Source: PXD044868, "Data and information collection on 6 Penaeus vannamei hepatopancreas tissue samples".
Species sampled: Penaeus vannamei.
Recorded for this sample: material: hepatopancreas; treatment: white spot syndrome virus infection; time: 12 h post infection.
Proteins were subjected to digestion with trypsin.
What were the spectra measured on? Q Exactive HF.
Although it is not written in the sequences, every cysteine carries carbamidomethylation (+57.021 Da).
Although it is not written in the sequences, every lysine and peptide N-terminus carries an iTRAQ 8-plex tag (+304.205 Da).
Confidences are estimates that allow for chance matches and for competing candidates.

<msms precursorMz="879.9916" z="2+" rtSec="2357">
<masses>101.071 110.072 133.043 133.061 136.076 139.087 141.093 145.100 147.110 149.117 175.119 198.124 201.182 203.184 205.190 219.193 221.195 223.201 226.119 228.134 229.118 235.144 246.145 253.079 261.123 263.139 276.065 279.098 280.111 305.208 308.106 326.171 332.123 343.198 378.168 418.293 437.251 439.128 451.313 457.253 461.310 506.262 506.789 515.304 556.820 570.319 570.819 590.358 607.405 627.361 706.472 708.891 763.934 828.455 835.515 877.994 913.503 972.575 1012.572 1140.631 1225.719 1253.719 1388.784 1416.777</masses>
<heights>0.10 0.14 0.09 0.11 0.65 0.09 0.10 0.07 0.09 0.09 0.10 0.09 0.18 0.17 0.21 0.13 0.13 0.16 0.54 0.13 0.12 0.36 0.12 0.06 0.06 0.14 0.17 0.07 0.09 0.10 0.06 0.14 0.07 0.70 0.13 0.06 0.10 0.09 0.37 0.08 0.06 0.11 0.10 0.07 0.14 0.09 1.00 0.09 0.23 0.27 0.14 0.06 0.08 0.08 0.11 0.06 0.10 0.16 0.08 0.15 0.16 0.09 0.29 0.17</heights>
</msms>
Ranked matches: {"REPPEVQIYPQV": "99%"}
Cleavages seen: 8 of 11
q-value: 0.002
Peptide ends: one end was not made by the enzyme
Fragment matches: 570.819 b7++, 343.198 y3, 136.076 immonium Y, 1388.784 a9, 627.361 b8++, 1416.777 b9, 1225.719 a8, 1140.631 b7, 326.171 y3-NH3, 228.134 y2-H2O, 229.118 y2-NH3, 246.145 y2, 506.262 y4, 101.071 immonium Q, 506.789 b6++, 913.503 b5, 590.358 b2, 1253.719 b8, 1012.572 b6, 708.891 b9++, 461.310 b1